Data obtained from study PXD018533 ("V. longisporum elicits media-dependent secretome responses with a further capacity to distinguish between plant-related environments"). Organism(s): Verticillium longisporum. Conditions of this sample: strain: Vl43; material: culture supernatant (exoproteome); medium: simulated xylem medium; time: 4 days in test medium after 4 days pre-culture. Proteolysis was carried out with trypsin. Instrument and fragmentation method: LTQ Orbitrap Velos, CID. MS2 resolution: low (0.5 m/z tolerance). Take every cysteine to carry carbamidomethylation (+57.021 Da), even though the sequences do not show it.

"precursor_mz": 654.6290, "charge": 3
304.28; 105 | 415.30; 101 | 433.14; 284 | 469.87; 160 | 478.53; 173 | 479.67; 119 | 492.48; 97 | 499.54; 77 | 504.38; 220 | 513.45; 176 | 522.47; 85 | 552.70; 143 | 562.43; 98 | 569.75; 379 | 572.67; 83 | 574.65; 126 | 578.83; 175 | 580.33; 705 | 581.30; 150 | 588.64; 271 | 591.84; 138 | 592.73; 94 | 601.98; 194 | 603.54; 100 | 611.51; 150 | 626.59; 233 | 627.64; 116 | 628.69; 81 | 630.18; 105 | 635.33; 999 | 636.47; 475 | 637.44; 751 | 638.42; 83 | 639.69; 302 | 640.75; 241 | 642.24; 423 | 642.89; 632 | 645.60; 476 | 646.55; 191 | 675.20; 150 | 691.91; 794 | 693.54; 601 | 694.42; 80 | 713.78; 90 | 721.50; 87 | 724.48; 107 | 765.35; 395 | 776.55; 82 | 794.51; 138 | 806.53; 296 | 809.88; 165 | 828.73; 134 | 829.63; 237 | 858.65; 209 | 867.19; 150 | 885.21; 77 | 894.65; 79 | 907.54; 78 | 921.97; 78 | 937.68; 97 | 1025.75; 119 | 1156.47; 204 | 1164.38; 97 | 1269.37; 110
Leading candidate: QM[Oxidation]SFDGGAGASMIIFEER [very strong]
Modifications: oxidation on M2; Chemical formula: C83H128N22O29S2; Calculated mass: 1960.8659 Da; Precursor error: -0.4 ppm; Bonds covered: 8 of 17; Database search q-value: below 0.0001; Taxon: Verticillium longisporum; Precursor neutral mass: 1960.865 Da; Order taken from the database: Q1-A10
Marked peaks: 304.28 is y2; 433.14 is y3; 469.87 is b10 2+; 504.38 is b11-H2O 2+; 513.45 is b11 2+; 569.75 is b12-H2O 2+; 578.83 is b12 2+; 580.33 is y4; 581.30 is y4 iso1; 603.54 is y11-H2O 2+; 635.33 is b13 2+; 691.91 is b14 2+; 693.54 is y5; 694.42 is y5 iso1; 765.35 is b15 2+; 806.53 is y6; 894.65 is b17 2+; 1156.47 is b12